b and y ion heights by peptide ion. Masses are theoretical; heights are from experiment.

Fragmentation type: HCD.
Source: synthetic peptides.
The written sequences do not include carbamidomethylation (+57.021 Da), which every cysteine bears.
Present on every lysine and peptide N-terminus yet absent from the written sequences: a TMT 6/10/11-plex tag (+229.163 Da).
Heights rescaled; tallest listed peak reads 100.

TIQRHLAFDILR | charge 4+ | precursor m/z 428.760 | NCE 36
```text
175.119 (33.0) <y1>
288.203 (31.0) <y2>
289.178 (7.0) <b5^3>
326.873 (2.0) <b6^3>
331.218 (7.0) <b1>
350.552 (2.0) <b7^3>
364.734 (50.0) <b4^2>
401.287 (41.0) <y3>
424.255 (3.0) <y7^2>
433.264 (100.0) <b5^2>
437.917 (1.0) <b9^3>
444.302 (7.0) <b2>
489.806 (36.0) <b6^2>
516.314 (46.0) <y4>
525.325 (30.0) <b7^2>
572.361 (7.0) <b3>
598.859 (3.0) <b8^2>
656.372 (14.0) <b9^2>
663.382 (27.0) <y5>
728.462 (14.0) <b4>
734.420 (8.0) <y6>
865.521 (3.0) <b5>
```

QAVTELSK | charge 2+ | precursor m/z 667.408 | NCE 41
```text
358.229 (100.0) <b1>
376.276 (62.0) <y1>
429.266 (39.0) <b2>
463.308 (33.0) <y2>
528.334 (27.0) <b3>
576.392 (23.0) <y3>
705.434 (21.0) <y4>
758.425 (35.0) <b5>
806.482 (25.0) <y5>
871.509 (8.0) <b6>
905.551 (9.0) <y6>
958.541 (20.0) <b7>
976.588 (29.0) <y7>
```

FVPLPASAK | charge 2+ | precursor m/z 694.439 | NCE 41
```text
351.721 (4.0) <y5^2>
376.276 (15.0) <y1>
377.239 (100.0) <b1>
447.313 (12.0) <y2>
476.307 (53.0) <b2>
534.345 (17.0) <y3>
573.360 (3.0) <b3>
605.382 (5.0) <y4>
686.444 (9.0) <b4>
702.435 (71.0) <y5>
815.519 (8.0) <y6>
854.534 (1.0) <b6>
912.572 (38.0) <y7>
1011.640 (4.0) <y8>
```

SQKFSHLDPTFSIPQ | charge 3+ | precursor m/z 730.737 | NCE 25
```text
147.076 (6.0) <y1>
244.129 (100.0) <y2>
357.213 (1.0) <y3>
587.343 (1.0) <b6^2>
643.885 (2.0) <b7^2>
701.398 (20.0) <b8^2>
800.448 (1.0) <b10^2>
873.983 (4.0) <b11^2>
917.499 (10.0) <b12^2>
974.041 (17.0) <b13^2>
```

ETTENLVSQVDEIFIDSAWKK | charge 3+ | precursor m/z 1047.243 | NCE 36
```text
359.213 (19.0) <b1>
367.270 (5.0) <y2^2>
376.276 (38.0) <y1>
460.310 (7.0) <y3^2>
495.829 (7.0) <y4^2>
539.345 (84.0) <y5^2>
561.308 (11.0) <b3>
596.858 (12.0) <y6^2>
653.400 (10.0) <y7^2>
690.351 (27.0) <b4>
726.934 (25.0) <y8^2>
733.534 (25.0) <y2>
783.476 (11.0) <y9^2>
804.394 (77.0) <b5>
847.998 (17.0) <y10^2>
905.511 (9.0) <y11^2>
917.478 (95.0) <b6>
919.613 (26.0) <y3>
955.045 (6.0) <y12^2>
990.650 (14.0) <y4>
1016.546 (100.0) <b7>
1019.075 (7.0) <y13^2>
1062.591 (13.0) <y14^2>
1077.682 (39.0) <y5>
1103.578 (25.0) <b8>
1112.125 (5.0) <y15^2>
1168.667 (3.0) <y16^2>
1192.709 (56.0) <y6>
1225.688 (3.0) <y17^2>
1231.637 (18.0) <b9>
1305.793 (31.0) <y7>
1330.705 (11.0) <b10>
1382.726 (3.0) <b20^2>
1445.732 (13.0) <b11>
1452.861 (37.0) <y8>
1565.946 (8.0) <y9>
1574.775 (10.0) <b12>
1687.859 (4.0) <b13>
1694.988 (3.0) <y10>
1810.015 (4.0) <y11>
```

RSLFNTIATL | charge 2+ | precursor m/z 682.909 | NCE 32
```text
132.102 (4.0) <y1>
233.150 (28.0) <y2>
304.187 (4.0) <y3>
386.271 (2.0) <b1>
424.253 (5.0) <b5^2>
474.777 (51.0) <b6^2>
531.319 (65.0) <b7^2>
566.837 (100.0) <b8^2>
586.387 (1.0) <b3>
617.361 (48.0) <b9^2>
733.456 (1.0) <b4>
847.499 (2.0) <b5>
948.546 (7.0) <b6>
1061.630 (6.0) <b7>
1132.668 (9.0) <b8>
```

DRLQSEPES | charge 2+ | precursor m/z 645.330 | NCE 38
```text
106.050 (4.0) <y1>
235.092 (6.0) <y2>
332.145 (76.0) <y3>
345.197 (15.0) <b1>
371.724 (18.0) <b4^2>
415.240 (17.0) <b5^2>
479.761 (100.0) <b6^2>
501.298 (8.0) <b2>
528.288 (57.0) <b7^2>
592.809 (100.0) <b8^2>
742.441 (12.0) <b4>
945.464 (14.0) <y8>
958.516 (46.0) <b6>
```

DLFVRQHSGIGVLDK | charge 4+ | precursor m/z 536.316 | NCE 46
```text
345.197 (21.0) <b1>
375.884 (4.0) <b7^3>
376.276 (100.0) <y1>
404.894 (9.0) <b8^3>
423.902 (12.0) <b9^3>
430.763 (14.0) <b5^2>
458.281 (11.0) <b2>
480.603 (1.0) <b11^3>
491.303 (79.0) <y2>
494.793 (15.0) <b6^2>
509.311 (2.0) <y8^2>
562.328 (1.0) <y13^3>
563.322 (20.0) <b7^2>
604.387 (37.0) <y3>
606.838 (12.0) <b8^2>
635.349 (50.0) <b9^2>
691.891 (10.0) <b10^2>
703.455 (2.0) <y4>
704.418 (6.0) <b4>
719.920 (1.0) <y11^2>
720.401 (20.0) <b11^2>
760.477 (4.0) <y5>
860.519 (2.0) <b5>
```